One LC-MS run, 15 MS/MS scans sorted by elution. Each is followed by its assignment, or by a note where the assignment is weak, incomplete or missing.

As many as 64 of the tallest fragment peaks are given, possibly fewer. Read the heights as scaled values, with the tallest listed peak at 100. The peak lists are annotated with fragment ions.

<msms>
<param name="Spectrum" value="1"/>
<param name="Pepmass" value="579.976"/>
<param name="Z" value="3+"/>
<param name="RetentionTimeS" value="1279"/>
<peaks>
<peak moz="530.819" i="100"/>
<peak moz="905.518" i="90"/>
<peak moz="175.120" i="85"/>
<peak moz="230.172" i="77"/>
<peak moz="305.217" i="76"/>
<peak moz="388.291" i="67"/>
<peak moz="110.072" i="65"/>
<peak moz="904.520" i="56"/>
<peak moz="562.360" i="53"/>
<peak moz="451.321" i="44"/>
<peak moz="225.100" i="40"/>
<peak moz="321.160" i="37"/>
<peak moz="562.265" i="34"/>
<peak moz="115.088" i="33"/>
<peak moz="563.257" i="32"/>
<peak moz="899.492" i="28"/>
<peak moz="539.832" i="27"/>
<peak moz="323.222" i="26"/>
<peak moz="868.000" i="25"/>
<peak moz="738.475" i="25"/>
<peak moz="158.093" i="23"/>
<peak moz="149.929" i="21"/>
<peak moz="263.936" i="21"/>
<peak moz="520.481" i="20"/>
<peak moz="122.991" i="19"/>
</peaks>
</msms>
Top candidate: no confident match

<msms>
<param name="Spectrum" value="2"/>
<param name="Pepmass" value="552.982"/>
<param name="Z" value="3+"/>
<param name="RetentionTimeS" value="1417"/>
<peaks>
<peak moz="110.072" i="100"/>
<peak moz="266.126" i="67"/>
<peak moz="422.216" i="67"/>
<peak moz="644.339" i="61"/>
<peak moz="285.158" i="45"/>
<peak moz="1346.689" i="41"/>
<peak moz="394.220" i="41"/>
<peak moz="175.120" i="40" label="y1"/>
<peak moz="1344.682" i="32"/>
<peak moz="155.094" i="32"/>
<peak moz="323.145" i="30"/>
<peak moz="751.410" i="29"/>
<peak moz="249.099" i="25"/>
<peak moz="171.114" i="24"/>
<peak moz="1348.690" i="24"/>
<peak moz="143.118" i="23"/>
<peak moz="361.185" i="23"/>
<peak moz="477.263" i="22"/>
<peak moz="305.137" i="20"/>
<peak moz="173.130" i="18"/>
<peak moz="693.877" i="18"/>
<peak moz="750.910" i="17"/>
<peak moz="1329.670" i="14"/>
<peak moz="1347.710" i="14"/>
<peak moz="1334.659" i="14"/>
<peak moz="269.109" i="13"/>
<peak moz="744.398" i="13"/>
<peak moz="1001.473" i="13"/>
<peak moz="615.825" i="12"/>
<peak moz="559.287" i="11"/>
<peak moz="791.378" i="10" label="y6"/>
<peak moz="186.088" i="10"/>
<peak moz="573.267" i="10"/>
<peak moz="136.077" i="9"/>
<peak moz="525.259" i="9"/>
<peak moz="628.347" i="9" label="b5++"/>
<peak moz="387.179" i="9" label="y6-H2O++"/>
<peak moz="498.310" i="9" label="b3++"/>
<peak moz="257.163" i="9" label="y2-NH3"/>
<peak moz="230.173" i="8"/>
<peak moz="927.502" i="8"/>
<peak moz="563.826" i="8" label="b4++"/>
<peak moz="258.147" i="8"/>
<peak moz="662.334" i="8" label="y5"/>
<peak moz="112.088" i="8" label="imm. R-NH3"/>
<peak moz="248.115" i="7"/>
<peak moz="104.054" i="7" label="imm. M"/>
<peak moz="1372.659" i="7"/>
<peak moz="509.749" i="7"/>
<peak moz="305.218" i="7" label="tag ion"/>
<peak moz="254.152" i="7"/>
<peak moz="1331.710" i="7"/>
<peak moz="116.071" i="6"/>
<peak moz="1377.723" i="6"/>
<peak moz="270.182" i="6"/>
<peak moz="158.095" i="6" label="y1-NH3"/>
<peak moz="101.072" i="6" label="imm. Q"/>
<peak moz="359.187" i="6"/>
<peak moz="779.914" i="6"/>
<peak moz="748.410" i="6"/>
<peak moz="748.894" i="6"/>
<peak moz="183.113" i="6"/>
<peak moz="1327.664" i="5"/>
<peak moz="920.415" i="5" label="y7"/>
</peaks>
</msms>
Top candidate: (tmtpro)-K(tmtpro)EEMEQVR
Reliability: 90%
Other candidates: none close
Modified residues: a TMTpro tag on the N-terminus and a TMTpro tag on K1

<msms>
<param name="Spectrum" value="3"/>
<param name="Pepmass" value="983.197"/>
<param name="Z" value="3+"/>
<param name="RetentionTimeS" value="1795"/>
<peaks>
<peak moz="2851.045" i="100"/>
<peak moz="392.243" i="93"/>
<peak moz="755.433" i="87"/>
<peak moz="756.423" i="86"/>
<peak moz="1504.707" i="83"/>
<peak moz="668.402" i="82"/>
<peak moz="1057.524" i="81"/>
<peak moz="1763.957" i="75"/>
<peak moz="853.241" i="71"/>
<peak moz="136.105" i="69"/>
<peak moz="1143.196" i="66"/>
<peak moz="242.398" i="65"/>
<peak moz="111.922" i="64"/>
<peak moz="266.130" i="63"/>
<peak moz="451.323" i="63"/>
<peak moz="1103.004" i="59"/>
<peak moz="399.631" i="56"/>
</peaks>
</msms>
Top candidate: not identified

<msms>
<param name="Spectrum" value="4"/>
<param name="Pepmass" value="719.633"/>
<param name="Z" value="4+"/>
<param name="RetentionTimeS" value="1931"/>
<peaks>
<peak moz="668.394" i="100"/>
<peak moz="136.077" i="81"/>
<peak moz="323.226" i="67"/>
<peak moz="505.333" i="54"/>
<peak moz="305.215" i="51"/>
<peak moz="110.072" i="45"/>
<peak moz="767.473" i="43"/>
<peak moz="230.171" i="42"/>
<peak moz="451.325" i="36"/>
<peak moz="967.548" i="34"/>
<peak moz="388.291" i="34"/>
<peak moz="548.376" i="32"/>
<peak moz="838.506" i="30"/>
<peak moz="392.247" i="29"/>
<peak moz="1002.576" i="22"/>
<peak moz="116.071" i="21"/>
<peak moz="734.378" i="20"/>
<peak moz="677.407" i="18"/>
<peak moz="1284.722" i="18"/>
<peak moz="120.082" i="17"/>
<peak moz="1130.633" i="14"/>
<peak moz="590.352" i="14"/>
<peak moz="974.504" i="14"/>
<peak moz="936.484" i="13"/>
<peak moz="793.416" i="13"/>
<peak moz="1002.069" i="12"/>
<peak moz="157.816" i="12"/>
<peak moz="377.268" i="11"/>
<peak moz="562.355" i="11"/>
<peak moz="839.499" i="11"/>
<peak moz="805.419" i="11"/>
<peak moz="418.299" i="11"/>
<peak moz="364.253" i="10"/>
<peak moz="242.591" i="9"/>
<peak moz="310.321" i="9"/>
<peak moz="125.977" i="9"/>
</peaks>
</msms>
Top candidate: unknown

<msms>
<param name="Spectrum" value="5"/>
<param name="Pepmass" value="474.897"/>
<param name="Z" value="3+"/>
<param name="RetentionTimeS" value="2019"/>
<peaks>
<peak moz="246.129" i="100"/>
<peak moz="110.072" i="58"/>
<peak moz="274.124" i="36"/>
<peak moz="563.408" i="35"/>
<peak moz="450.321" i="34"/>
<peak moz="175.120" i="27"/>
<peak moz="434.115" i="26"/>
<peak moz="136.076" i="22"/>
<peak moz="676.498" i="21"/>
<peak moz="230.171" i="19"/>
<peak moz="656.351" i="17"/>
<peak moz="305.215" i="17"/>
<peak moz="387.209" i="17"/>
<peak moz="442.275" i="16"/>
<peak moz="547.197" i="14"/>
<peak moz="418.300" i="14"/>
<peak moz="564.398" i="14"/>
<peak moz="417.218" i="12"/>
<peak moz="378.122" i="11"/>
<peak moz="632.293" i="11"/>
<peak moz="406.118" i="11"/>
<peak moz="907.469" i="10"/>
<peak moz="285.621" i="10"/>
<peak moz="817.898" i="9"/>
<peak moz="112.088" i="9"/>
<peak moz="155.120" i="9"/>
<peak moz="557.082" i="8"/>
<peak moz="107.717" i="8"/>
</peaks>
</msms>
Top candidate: none found

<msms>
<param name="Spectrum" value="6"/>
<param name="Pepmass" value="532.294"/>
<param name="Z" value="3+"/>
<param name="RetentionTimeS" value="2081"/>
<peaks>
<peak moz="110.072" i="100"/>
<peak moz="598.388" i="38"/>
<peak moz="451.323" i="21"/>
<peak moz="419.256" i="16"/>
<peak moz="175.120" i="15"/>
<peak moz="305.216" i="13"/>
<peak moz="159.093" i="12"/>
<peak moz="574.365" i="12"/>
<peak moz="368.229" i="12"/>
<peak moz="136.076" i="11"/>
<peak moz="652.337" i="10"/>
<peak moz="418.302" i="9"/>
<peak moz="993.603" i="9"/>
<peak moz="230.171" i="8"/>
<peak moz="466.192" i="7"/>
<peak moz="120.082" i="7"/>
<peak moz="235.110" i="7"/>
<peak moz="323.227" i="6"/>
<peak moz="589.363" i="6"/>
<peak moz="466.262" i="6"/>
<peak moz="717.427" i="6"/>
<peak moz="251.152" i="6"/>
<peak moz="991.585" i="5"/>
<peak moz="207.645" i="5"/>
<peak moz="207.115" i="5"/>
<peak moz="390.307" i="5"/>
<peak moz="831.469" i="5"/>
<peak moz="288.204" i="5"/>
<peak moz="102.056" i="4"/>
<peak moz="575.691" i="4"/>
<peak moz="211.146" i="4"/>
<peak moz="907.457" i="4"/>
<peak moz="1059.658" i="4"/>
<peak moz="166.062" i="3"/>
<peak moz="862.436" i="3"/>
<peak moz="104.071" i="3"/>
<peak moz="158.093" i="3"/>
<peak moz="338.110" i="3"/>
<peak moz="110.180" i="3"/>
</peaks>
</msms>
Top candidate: no peptide assigned

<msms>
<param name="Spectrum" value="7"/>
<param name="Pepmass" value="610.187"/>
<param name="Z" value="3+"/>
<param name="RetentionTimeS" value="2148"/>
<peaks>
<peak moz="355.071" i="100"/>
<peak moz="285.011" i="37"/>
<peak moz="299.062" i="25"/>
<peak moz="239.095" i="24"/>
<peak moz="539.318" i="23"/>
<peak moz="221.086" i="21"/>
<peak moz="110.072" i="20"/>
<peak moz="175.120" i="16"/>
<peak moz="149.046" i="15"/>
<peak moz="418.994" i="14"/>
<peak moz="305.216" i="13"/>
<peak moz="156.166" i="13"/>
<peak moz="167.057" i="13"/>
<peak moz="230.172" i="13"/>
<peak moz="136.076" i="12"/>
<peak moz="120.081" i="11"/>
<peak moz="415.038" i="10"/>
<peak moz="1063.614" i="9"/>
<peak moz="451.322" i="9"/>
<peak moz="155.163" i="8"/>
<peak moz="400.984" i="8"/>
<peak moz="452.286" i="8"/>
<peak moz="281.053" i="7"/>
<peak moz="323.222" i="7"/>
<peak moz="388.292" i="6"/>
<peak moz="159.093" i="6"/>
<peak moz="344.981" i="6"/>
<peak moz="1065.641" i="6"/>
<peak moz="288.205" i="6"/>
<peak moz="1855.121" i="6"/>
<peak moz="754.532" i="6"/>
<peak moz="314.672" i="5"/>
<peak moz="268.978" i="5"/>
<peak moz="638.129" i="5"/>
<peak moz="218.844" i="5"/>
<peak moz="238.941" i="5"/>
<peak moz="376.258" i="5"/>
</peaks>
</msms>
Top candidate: no peptide assigned

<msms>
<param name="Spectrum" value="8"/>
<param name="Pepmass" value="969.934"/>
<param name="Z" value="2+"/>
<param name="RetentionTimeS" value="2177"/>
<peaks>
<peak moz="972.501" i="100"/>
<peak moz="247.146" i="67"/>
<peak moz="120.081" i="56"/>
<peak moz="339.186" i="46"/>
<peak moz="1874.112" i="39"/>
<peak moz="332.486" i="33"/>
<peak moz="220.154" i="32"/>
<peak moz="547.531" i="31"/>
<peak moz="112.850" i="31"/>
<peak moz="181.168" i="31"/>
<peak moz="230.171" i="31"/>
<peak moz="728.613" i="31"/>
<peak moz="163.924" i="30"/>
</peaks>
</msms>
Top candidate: none found

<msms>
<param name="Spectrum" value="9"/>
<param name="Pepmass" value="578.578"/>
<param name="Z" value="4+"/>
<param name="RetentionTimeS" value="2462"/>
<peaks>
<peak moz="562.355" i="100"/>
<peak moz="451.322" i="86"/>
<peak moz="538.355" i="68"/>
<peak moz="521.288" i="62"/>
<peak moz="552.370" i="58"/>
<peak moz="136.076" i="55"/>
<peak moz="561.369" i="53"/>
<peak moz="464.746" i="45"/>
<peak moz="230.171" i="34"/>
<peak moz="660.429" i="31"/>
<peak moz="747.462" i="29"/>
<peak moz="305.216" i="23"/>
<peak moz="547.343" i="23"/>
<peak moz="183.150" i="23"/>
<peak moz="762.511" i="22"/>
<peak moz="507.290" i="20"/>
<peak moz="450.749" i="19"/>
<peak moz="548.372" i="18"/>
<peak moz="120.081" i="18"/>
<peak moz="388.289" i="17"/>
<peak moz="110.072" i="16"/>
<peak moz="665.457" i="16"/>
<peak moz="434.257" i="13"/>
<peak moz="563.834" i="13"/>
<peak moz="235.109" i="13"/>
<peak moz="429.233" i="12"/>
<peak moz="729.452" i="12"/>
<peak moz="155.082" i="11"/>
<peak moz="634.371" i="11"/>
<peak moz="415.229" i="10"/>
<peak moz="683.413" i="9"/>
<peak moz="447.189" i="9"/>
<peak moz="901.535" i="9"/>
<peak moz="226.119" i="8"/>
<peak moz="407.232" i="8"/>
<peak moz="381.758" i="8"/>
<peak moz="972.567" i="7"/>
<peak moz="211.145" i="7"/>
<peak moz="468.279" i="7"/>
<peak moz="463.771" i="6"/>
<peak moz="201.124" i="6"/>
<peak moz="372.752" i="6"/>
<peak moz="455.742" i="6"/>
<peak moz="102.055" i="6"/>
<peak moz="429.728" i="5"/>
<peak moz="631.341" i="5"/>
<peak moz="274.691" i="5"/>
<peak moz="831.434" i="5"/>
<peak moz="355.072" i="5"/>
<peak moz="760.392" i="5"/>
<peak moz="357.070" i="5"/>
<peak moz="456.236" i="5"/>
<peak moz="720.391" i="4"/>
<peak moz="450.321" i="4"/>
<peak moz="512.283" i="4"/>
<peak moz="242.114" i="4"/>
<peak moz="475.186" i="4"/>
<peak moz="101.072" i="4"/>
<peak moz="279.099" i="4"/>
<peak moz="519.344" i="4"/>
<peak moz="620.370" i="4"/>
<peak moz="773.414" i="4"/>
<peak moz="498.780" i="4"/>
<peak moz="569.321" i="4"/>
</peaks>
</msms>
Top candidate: no reliable match

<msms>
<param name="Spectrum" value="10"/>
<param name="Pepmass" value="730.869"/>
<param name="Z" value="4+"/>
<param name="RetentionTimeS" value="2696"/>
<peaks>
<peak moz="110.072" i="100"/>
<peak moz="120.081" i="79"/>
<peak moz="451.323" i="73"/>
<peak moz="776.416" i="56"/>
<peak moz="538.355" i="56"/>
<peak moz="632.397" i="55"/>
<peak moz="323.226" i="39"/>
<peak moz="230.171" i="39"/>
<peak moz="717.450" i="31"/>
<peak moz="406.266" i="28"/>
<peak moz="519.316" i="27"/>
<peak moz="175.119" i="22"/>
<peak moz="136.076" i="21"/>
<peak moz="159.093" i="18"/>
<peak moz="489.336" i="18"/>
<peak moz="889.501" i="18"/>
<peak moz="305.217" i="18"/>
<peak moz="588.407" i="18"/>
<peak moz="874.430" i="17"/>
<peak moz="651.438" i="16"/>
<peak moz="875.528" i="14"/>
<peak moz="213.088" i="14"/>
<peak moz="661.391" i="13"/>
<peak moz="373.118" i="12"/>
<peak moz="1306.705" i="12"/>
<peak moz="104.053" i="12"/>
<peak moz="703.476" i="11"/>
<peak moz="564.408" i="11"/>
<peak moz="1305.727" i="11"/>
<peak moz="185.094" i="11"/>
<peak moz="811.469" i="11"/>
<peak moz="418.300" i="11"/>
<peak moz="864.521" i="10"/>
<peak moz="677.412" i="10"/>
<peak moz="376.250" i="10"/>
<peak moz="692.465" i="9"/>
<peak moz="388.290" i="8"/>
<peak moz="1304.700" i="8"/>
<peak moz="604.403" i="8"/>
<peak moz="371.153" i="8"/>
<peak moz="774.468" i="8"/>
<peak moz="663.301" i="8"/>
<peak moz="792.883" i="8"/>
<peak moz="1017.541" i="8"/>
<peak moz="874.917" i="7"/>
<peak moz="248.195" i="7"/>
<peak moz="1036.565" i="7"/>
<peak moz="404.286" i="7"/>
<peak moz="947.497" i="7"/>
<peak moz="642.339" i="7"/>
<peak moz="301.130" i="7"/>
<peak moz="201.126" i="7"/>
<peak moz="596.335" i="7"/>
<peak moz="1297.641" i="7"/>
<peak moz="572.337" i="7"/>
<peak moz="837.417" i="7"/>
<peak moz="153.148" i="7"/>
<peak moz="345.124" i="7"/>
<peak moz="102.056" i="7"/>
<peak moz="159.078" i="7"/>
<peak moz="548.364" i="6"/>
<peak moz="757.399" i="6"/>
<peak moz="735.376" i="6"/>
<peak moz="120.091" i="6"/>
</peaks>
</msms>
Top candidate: unidentified
Seems to contain ions of: (tmtpro)-ALVEFTNSPDC(cam)LSK(tmtpro) [z=3] - 451.323 [y1], 489.336 [b2], 538.355 [y2], 588.407 [b3], 651.438 [y3], 717.450 [b4], 811.469 [y4], 864.521 [b5]

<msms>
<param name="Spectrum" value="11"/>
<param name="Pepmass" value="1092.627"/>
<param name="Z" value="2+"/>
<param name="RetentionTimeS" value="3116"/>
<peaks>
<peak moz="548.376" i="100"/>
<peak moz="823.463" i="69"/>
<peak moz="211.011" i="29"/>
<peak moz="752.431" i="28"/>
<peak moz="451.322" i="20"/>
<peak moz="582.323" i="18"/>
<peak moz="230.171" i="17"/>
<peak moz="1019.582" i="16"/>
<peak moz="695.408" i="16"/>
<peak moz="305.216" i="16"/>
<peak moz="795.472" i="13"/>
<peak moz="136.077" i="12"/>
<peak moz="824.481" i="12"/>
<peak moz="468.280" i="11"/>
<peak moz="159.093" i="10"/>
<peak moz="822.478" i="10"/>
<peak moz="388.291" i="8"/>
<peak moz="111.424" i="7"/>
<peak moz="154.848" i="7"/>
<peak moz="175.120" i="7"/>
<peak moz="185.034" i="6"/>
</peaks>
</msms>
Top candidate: no peptide assigned

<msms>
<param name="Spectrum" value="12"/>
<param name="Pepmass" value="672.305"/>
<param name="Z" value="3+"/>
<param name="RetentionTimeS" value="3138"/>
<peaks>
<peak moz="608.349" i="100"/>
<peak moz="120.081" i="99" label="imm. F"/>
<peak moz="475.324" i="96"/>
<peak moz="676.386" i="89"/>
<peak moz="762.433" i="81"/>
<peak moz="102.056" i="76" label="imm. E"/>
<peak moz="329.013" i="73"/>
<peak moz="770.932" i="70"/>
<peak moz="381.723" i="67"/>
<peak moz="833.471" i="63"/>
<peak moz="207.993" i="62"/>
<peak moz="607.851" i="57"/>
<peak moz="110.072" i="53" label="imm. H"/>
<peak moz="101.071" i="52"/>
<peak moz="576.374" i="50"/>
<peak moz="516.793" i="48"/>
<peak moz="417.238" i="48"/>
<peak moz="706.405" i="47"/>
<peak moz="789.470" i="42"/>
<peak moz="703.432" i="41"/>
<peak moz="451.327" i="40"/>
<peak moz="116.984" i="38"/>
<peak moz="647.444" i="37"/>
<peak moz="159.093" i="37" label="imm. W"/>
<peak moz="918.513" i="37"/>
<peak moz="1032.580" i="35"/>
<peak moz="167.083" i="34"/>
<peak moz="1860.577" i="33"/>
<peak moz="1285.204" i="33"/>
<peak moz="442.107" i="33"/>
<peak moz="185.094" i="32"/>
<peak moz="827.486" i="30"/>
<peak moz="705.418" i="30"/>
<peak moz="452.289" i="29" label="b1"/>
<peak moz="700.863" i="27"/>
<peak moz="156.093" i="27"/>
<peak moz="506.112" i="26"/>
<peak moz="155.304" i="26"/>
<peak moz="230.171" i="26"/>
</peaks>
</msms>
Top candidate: (tmtpro)-FEC(cam)C(cam)WNGSDRHSR
Reliability: 50%
Other candidates: none close

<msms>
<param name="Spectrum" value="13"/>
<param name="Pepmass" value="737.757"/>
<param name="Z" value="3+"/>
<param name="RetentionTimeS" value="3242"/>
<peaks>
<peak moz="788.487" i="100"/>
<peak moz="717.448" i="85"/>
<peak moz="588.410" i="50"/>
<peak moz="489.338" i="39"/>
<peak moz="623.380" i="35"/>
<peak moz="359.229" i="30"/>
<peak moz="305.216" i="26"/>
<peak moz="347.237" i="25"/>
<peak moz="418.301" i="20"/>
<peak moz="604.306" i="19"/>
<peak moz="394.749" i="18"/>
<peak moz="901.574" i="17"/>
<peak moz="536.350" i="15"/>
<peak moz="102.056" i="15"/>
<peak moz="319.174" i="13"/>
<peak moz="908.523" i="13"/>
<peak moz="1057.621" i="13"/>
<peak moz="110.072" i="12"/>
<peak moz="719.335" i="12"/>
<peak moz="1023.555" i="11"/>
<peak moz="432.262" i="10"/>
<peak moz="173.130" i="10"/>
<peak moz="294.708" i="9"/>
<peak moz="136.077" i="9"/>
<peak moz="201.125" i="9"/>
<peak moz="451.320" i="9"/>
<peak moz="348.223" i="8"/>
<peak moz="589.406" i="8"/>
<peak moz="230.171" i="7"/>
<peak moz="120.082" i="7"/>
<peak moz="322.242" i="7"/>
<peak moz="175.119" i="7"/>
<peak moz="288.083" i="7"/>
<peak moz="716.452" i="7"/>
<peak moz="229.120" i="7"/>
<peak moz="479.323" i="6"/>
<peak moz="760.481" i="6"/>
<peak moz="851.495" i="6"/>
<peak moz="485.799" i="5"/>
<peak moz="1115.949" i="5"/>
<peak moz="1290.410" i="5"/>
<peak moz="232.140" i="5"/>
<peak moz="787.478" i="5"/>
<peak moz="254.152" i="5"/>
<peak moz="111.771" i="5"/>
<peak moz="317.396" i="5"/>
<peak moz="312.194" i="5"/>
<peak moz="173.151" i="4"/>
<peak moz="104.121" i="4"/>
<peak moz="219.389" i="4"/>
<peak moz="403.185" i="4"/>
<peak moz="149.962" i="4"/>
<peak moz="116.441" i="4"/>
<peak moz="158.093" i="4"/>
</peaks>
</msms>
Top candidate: no confident match

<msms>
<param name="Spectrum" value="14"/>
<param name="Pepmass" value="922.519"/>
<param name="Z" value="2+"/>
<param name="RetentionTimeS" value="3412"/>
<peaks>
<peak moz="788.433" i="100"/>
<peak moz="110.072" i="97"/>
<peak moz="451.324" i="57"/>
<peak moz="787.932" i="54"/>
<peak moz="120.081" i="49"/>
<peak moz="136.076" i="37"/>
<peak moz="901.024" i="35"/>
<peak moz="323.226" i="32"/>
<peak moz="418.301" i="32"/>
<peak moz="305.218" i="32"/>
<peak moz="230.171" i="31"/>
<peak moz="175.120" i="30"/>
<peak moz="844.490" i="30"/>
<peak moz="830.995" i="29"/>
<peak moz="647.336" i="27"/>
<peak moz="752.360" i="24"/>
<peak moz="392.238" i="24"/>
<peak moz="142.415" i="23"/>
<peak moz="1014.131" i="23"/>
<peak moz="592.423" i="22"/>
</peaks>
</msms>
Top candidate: unassigned

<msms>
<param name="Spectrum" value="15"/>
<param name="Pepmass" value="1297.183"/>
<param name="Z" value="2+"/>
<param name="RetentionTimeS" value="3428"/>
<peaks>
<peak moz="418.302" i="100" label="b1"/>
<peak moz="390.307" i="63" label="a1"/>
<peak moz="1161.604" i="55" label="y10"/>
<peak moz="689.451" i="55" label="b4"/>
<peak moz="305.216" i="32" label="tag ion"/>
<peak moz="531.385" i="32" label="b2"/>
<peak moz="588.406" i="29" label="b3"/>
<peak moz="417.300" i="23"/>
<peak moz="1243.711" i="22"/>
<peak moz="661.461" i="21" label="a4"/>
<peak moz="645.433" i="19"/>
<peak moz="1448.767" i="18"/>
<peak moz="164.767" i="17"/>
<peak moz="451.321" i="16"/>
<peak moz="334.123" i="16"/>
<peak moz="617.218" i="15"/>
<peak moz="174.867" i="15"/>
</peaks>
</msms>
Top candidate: (tmtpro)-ILGTPTEETWPGILSNEEFR
Reliability: 90%
Other candidates: none close
Modified residues: a TMTpro tag on the N-terminus

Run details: The sample derives from Mus musculus. Digestion: trypsin. Recorded on Orbitrap Fusion Lumos.